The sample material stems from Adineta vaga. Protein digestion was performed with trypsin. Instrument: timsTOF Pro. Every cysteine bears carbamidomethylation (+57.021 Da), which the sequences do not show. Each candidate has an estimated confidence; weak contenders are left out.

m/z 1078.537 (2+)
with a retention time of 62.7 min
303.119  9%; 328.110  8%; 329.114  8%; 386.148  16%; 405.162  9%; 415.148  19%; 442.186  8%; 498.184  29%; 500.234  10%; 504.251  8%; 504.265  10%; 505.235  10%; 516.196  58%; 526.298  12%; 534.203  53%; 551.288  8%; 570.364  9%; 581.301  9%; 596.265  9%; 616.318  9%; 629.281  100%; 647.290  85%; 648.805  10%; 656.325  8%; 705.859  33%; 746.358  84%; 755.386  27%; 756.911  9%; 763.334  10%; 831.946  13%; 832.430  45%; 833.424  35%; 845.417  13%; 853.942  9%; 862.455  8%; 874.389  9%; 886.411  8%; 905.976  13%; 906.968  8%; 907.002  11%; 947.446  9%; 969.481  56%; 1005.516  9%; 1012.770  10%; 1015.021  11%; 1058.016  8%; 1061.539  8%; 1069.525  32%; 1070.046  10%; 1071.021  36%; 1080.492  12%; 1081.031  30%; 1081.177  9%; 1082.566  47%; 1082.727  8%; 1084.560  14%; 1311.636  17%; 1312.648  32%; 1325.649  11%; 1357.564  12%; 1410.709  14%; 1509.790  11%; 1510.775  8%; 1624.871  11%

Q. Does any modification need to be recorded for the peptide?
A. Yes. Modification entry: acetylation on the N-terminus.

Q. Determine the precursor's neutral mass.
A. The expression (m/z − 1.00728) × 2 evaluates to 2155.059 Da.

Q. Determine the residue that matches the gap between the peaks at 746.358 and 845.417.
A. The residue mass of valine (V) is 99.068, which matches the gap of 99.059.

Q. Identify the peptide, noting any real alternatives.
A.
* [Acetyl]-SSESTIVVNDIHSQLNNTR, 99%

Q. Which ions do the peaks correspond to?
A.
  328.110 b3-H2O
  405.162 internal SEST
  415.148 b4-H2O
  504.251 y4
  516.196 b5-H2O
  534.203 b5
  629.281 b6-H2O
  647.290 b6
  656.325 y11²⁺
  705.859 y12²⁺
  746.358 b7
  755.386 y13²⁺
  832.430 y7
  845.417 b8
  853.942 y15-NH3²⁺
  862.455 y15²⁺
  905.976 y16²⁺
  969.481 y8
  1005.516 y18-NH3²⁺
  1069.525 prec-H2O²⁺
  1082.566 y9
  1311.636 y11
  1410.709 y12
  1509.790 y13

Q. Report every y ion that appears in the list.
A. y4, y7, y8, y9, y11, y12, y13, y15 and y16.

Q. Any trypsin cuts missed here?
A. There are none.

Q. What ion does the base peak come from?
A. m/z 629.281 is labelled b6-H2O, which refers to the first 6 residues (SSESTI), charge 1+ after loss of water.